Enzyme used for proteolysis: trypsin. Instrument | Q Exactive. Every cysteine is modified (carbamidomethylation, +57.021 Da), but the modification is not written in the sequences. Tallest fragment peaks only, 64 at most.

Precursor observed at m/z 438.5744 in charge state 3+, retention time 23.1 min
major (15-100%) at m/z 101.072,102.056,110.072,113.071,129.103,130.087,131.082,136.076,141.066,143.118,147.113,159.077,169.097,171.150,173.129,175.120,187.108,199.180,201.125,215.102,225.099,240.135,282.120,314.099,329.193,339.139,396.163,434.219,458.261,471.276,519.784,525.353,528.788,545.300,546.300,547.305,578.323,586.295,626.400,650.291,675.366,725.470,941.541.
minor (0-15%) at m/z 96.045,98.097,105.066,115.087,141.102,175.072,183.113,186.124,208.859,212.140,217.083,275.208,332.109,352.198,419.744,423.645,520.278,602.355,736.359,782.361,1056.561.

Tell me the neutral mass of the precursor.
It is 1312.701 Da, since (m/z − 1.00728) × 3 gives that value.

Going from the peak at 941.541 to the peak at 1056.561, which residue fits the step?
Delta = 115.020; match: aspartate (D) (residue mass 115.027).

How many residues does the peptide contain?
Residues: 12.

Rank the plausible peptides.
1. GTVDSEVTHLKK [99%]

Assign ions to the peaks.
129.10 [y1-H2O], 528.79 [y9++], 147.11 [y1], 131.08 [a2], 159.08 [b2], 471.28 [y8++], 130.09 [y1-NH3], 626.40 [y5], 141.07 [b2-H2O], 725.47 [y6], 110.07 [imm. H], 578.32 [y10++], 519.78 [y9-H2O++], 240.14 [b3-H2O], 102.06 [imm. E], 941.54 [y8], 314.10 [DSE-H2O internal], 525.35 [y4], 520.28 [y9-NH3++], 275.21 [y2], 332.11 [DSE internal], 352.20 [THL internal], 1056.56 [y9]

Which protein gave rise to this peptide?
LysM peptidoglycan-binding domain-containing protein (DF015_06850, A0AB74DCT3, Burkholderia ubonensis), residues 192 to 203 (other genes whose proteins hold it: 13).

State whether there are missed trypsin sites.
Missed cleavages: 1; C-terminal to K11.